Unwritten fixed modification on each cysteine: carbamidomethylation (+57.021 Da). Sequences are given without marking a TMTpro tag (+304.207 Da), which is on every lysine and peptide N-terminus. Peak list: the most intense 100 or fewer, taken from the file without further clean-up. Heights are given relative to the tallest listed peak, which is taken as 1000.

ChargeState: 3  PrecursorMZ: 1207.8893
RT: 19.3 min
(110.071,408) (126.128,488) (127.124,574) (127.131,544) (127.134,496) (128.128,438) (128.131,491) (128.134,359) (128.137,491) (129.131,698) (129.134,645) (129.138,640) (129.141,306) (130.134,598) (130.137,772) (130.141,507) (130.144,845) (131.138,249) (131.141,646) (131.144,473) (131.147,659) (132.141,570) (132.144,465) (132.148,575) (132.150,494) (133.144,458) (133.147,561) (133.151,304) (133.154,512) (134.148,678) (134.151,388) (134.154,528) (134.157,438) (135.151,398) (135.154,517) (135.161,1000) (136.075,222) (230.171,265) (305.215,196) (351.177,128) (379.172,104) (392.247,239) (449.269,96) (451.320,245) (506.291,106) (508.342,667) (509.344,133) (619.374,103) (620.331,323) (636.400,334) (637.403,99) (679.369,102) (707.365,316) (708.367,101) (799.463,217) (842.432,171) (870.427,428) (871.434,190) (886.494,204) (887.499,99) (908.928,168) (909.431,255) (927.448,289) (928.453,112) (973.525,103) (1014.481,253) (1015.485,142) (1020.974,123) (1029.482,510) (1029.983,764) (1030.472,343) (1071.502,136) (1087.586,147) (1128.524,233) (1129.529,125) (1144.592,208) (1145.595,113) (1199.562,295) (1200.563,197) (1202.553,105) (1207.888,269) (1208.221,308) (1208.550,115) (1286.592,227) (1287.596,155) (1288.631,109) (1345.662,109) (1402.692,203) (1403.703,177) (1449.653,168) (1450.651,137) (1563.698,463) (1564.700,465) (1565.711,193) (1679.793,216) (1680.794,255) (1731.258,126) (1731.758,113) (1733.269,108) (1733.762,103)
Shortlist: {"SGGNSYGSGGASYNPGSHGGYGGGSGGGSSYQGK at M+1": "75%", "SGGNSYGSGGASYN(deam)PGSHGGYGGGSGGGSSYQGK": "5%", "something unlisted": "20%"}
A deamidated peptide is hard to tell from a heavier isotope of the unmodified one.
Observed mass: 3620.646 Da (M+1 peak)
Assigned peaks for the leading candidate:
135.161 → tag reporter
130.144 → tag reporter
130.137 → tag reporter
1029.983 → y20^2 13C
129.131 → tag reporter
134.148 → tag reporter
508.342 → y2
131.147 → tag reporter
131.141 → tag reporter
129.134 → tag reporter
129.138 → tag reporter
130.134 → tag reporter
132.148 → tag reporter
127.124 → tag reporter
132.141 → tag reporter
133.147 → tag reporter
127.131 → tag reporter
134.154 → tag reporter
135.154 → tag reporter
133.154 → tag reporter
1029.482 → y20^2
130.141 → tag reporter
127.134 → tag reporter
132.150 → tag reporter
128.131 → tag reporter
128.137 → tag reporter
126.128 → tag reporter
131.144 → tag reporter
132.144 → tag reporter
1564.700 → b14 13C
1563.698 → b14
133.144 → tag reporter
128.128 → tag reporter
134.157 → tag reporter
870.427 → b6
110.071 → imm H
135.151 → tag reporter
134.151 → tag reporter
128.134 → tag reporter
636.400 → y3
620.331 → b4
707.365 → b5
129.141 → tag reporter
133.151 → tag reporter
1199.562 → b11
927.448 → b7
1680.794 → y16 13C
909.431 → b7-H2O
1014.481 → b8
131.138 → tag reporter
451.320 → y1
392.247 → b1
1128.524 → b10
1286.592 → b12
136.075 → imm Y
799.463 → y4
1679.793 → y16
1144.592 → y9
886.494 → y5
1402.692 → y13
1200.563 → b11 13C
305.215 → intact tag
1565.711 → b14 13C2
871.434 → b6 13C
1403.703 → y13 13C
842.432 → a6
908.928 → y17^2
1449.653 → b13
1287.596 → b12 13C
1015.485 → b8 13C
1450.651 → b13 13C
1071.502 → b9
509.344 → y2 13C
1129.529 → b10 13C
1020.974 → y20-NH3^2
1145.595 → y9 13C
928.453 → b7 13C
1345.662 → y12
506.291 → b3
379.172 → int. PGSH
973.525 → y6
619.374 → y3-NH3
679.369 → a5
708.367 → b5 13C
887.499 → y5 13C
637.403 → y3 13C
449.269 → b2

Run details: The biological material was derived from Homo sapiens. Conditions of this sample: material: cells. The protease used was trypsin. The spectra were recorded with HCD fragmentation.